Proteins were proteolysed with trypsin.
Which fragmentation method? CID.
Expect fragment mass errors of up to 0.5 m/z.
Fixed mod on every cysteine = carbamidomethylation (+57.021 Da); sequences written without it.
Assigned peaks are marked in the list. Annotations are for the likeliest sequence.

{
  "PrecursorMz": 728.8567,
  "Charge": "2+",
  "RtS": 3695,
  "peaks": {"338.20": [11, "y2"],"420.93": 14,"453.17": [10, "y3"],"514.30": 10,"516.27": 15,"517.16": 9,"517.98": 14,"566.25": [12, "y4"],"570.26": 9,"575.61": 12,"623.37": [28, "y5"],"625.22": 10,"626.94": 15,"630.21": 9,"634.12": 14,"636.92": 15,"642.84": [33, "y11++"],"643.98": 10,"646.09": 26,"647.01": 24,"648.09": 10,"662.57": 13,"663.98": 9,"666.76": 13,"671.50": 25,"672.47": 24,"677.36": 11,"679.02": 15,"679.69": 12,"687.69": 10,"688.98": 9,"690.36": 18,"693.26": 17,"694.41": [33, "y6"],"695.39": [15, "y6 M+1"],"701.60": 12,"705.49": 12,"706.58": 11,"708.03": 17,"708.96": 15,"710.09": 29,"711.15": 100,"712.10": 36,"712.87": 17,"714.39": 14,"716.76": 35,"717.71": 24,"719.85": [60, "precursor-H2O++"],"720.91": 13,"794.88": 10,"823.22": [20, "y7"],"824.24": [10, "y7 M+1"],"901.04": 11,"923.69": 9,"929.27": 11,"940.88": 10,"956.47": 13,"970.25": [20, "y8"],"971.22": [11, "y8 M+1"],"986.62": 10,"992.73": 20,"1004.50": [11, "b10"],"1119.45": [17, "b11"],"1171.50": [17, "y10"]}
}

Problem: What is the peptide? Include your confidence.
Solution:
1. TALSNFEAGLDYR | confident

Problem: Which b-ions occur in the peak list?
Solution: b10 and b11.

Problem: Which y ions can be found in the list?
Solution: y2, y3, y4, y5, y6, y7, y8, y10 and y11.

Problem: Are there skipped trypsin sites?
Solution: Zero.